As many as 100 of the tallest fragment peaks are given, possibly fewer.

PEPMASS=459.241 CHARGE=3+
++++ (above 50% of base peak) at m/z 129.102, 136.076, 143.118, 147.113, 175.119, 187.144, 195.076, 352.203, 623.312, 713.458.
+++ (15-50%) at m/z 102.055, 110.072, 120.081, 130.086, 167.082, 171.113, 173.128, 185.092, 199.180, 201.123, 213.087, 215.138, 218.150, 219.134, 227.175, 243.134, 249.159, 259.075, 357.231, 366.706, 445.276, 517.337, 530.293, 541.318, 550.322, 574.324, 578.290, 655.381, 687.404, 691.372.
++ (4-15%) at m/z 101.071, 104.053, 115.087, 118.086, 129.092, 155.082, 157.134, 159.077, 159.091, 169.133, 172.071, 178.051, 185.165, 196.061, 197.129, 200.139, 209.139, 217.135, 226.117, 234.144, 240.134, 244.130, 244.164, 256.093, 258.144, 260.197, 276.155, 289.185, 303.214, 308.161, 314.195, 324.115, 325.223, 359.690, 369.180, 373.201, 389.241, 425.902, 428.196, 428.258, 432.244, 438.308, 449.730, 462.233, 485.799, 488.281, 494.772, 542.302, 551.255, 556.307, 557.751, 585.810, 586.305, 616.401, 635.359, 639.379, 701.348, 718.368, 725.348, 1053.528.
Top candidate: EM[Oxidation]EGSLPVKIEK
Posterior probability: 0.99
PTMs: oxidation on M2
Molecular formula: C59H102N14O21S
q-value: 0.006
Peaks accounted for: 102.055 is a1 | 104.053 is imm(M) | 129.102 is y1-H2O | 130.086 is y1-NH3 | 147.113 is y1 | 213.087 is b2-CH4SO | 258.144 is y2-H2O | 259.075 is b2-H2O | 276.155 is y2 | 357.231 is y6²⁺ | 389.241 is y3 | 485.799 is y9²⁺ | 517.337 is y4 | 541.318 is y10-H2O²⁺ | 550.322 is y10²⁺ | 616.401 is y5 | 713.458 is y6

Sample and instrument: The peptides come from proteins digested with trypsin.